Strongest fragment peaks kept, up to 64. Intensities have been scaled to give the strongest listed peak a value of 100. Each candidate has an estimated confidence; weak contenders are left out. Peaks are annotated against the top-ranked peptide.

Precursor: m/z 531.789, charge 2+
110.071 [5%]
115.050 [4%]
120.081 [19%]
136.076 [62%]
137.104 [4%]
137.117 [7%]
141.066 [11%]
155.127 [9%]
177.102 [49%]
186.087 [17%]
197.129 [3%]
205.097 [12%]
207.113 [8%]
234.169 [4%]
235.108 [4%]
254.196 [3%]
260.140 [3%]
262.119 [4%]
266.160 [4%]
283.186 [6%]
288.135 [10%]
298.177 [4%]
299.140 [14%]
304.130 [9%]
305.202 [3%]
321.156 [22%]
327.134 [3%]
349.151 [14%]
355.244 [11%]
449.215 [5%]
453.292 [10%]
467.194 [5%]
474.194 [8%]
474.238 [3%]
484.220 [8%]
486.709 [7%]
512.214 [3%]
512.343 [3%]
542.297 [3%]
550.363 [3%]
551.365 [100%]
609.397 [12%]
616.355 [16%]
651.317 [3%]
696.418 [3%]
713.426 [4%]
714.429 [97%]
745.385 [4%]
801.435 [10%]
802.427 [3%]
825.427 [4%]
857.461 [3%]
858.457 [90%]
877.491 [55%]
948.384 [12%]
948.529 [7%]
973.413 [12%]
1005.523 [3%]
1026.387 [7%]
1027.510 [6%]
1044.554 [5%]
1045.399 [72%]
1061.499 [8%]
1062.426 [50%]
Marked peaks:
y1	155.127
y2	254.196
y3	355.244
y5	551.365
y6	714.429
y7	877.491
y8	948.529
b2	115.050
b3	186.087
b4	349.151
b5	512.214
y1-H2O	137.117
y6-H2O	696.418
a4	321.156
a5	484.220
internal PVT	298.177
imm Y	136.076
Proposed peptide: GGAYYPVTVK(+8) [99%]
PTMs: a heavy SILAC label on K10
Calculated mass: 1061.5637 Da
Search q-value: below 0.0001
Source protein: Methylcrotonoyl-CoA carboxylase beta chain, mitochondrial (MCCC2, Q9HCC0)
Protein's organism: Homo sapiens
Precursor neutral mass: 1061.563 Da

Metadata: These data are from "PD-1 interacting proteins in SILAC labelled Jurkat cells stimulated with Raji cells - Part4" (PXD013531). Source organism: Homo sapiens. Conditions of this sample: strain: Jurkat T cells with heavy-labelled Raji B cells; material: PD-1-OST affinity-purified complexes from cell lysate; extract: Strep-Tactin affinity purification. Cleaved with trypsin. The data come from Orbitrap Fusion Lumos. Note that fragments of known charge are reported as if singly charged.